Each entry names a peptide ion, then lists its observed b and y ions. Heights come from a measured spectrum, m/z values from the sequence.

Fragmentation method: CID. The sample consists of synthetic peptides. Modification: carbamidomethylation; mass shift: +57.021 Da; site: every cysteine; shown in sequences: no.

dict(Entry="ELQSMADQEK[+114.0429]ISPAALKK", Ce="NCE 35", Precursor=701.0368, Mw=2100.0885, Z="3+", ions=[(756.923, 100, "y(13)^2+"), (865.959, 86, "y(15)^2+"), (822.443, 49, "y(14)^2+"), (929.988, 46, "y(16)^2+"), (721.404, 26, "y(12)^2+"), (627.419, 22, "y(6)"), (714.451, 20, "y(7)"), (663.891, 14, "y(11)^2+"), (535.340, 12, "y(9)^2+"), (827.535, 10, "y(8)"), (357.729, 8, "y(7)^2+"), (857.409, 7, "b(15)^2+"), (599.861, 5, "y(10)^2+"), (371.193, 4, "b(3)"), (243.134, 3, "b(2)"), (275.208, 3, "y(2)"), (314.213, 3, "y(6)^2+"), (414.271, 3, "y(8)^2+"), (589.265, 3, "b(5)"), (637.788, 3, "b(10)^2+"), (660.302, 3, "b(6)"), (388.292, 2, "y(3)"), (459.329, 2, "y(4)"), (737.846, 2, "b(12)^2+"), (775.329, 2, "b(7)"), (913.951, 2, "b(16)^2+"), (977.999, 2, "b(17)^2+"), (986.530, 2, "y(17)^2+"), (1032.430, 2, "b(9)"), (458.225, 1, "b(4)"), (530.366, 1, "y(5)"), (903.388, 1, "b(8)")])

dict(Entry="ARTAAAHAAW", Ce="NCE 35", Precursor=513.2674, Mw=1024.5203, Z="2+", ions=[(411.222, 100, "b(9)^2+"), (375.704, 96, "b(8)^2+"), (340.185, 47, "b(7)^2+"), (679.363, 14, "b(7)"), (542.305, 13, "b(6)"), (750.401, 10, "b(8)"), (205.097, 6, "y(1)"), (276.134, 4, "y(2)"), (471.267, 3, "b(5)"), (484.230, 3, "y(4)"), (821.438, 3, "b(9)"), (347.171, 1, "y(3)"), (555.267, 1, "y(5)")])

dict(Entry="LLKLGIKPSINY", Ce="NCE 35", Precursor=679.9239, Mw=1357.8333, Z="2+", ions=[(566.840, 100, "y(10)^2+"), (891.493, 86, "y(8)"), (1004.578, 63, "y(9)"), (589.387, 54, "b(11)^2+"), (468.354, 45, "b(4)"), (638.460, 44, "b(6)"), (593.293, 36, "y(5)"), (721.388, 36, "y(6)"), (1063.724, 28, "b(10)"), (766.555, 23, "b(7)"), (834.472, 14, "y(7)"), (623.382, 12, "y(11)^2+"), (355.270, 11, "b(3)"), (525.376, 10, "b(5)"), (1132.672, 8, "y(10)"), (296.124, 7, "y(2)"), (532.366, 5, "b(10)^2+"), (1177.767, 5, "b(11)"), (227.175, 3, "b(2)"), (950.640, 3, "b(9)"), (383.781, 2, "b(7)^2+"), (409.208, 2, "y(3)"), (496.240, 2, "y(4)"), (502.792, 2, "y(9)^2+")])

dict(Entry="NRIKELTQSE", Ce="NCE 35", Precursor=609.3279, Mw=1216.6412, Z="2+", ions=[(754.457, 100, "b(6)"), (512.330, 75, "b(4)"), (492.285, 54, "b(8)^2+"), (641.373, 48, "b(5)"), (535.801, 42, "b(9)^2+"), (363.151, 35, "y(3)"), (577.283, 33, "y(5)"), (464.199, 29, "y(4)"), (552.306, 29, "y(9)^2+"), (271.151, 27, "b(2)"), (384.235, 27, "b(3)"), (235.092, 25, "y(2)"), (983.563, 25, "b(8)"), (834.420, 23, "y(7)"), (706.325, 19, "y(6)"), (855.505, 19, "b(7)"), (474.256, 17, "y(8)^2+"), (947.504, 15, "y(8)"), (428.256, 8, "b(7)^2+"), (321.190, 6, "b(5)^2+")])

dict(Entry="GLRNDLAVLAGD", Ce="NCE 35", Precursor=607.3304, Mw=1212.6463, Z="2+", ions=[(839.473, 100, "b(8)"), (512.301, 87, "b(10)^2+"), (952.557, 59, "b(9)"), (540.812, 53, "b(11)^2+"), (476.782, 51, "b(9)^2+"), (375.187, 44, "y(4)"), (740.405, 26, "b(7)"), (474.256, 19, "y(5)"), (262.103, 17, "y(3)"), (578.820, 15, "y(11)^2+"), (669.368, 12, "b(6)"), (545.293, 9, "y(6)"), (420.240, 7, "b(8)^2+"), (1023.595, 6, "b(10)"), (191.066, 5, "y(2)"), (441.257, 4, "b(4)"), (556.284, 3, "b(5)"), (522.278, 2, "y(10)^2+"), (658.377, 2, "y(7)"), (327.214, 1, "b(3)")])

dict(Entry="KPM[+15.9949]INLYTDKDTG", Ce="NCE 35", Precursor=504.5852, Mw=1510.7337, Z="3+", ions=[(636.284, 100, "y(6)"), (713.401, 62, "b(6)"), (438.736, 47, "b(7)^2+"), (600.317, 38, "b(5)"), (718.858, 31, "b(12)^2+"), (489.260, 26, "b(8)^2+"), (535.236, 22, "y(5)"), (318.645, 19, "y(6)^2+"), (357.204, 19, "b(6)^2+"), (400.177, 19, "y(7)^2+"), (799.347, 14, "y(7)"), (486.274, 12, "b(4)"), (300.662, 9, "b(5)^2+"), (668.334, 7, "b(11)^2+"), (876.465, 7, "b(7)"), (226.155, 5, "b(2)"), (456.719, 5, "y(8)^2+"), (292.114, 3, "y(3)"), (420.209, 3, "y(4)"), (546.773, 3, "b(9)^2+"), (373.190, 2, "b(3)")])

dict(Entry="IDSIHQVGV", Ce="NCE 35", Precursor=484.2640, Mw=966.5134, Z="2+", ions=[(793.420, 100, "b(7)"), (739.410, 82, "y(7)"), (175.108, 38, "y(2)"), (229.118, 36, "b(2)"), (425.725, 36, "b(8)^2+"), (850.442, 24, "b(8)"), (539.294, 23, "y(5)"), (854.437, 21, "y(8)"), (370.208, 13, "y(7)^2+"), (397.214, 12, "b(7)^2+"), (402.235, 12, "y(4)"), (694.352, 12, "b(6)"), (566.293, 11, "b(5)"), (652.378, 9, "y(6)"), (274.176, 6, "y(3)"), (316.150, 6, "b(3)"), (427.722, 3, "y(8)^2+"), (347.680, 2, "b(6)^2+"), (429.234, 2, "b(4)")])